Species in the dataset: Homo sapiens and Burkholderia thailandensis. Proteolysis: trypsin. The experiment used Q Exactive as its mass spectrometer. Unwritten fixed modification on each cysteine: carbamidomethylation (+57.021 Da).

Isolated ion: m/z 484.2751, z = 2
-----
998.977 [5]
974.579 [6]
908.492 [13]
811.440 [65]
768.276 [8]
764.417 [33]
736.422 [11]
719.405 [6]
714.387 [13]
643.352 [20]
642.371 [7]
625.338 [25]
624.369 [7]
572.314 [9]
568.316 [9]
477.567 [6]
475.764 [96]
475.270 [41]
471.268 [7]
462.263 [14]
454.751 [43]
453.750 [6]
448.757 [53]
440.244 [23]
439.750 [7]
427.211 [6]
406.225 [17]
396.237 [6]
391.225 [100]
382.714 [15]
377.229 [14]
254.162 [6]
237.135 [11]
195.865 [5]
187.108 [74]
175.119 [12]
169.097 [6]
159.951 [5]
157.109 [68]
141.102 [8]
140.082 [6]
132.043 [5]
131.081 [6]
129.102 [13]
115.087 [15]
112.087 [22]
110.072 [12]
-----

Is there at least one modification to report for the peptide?
No.

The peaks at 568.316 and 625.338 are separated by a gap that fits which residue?
The residue matching the gap of 57.022 is glycine (G), residue mass 57.021.

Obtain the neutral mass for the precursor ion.
Evaluating 2 × (m/z − 1.00728) gives 966.536 Da.

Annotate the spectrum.
y2 187.108, y5 471.268, y6 572.314, y7 643.352, y8 714.387, y9 811.440, y9^2+ 406.225, b2 254.162, b4 396.237, b6 568.316, b7 625.338, b8^2+ 391.225, b9^2+ 439.750, y2-H2O 169.097, b2-NH3 237.135, b8-NH3 764.417, b8-NH3^2+ 382.714, precursor-H2O^2+ 475.270, precursor-NH3^2+ 475.764, imm(R-NH3) 112.087

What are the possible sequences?
#1 RPAATAGRPA [99%]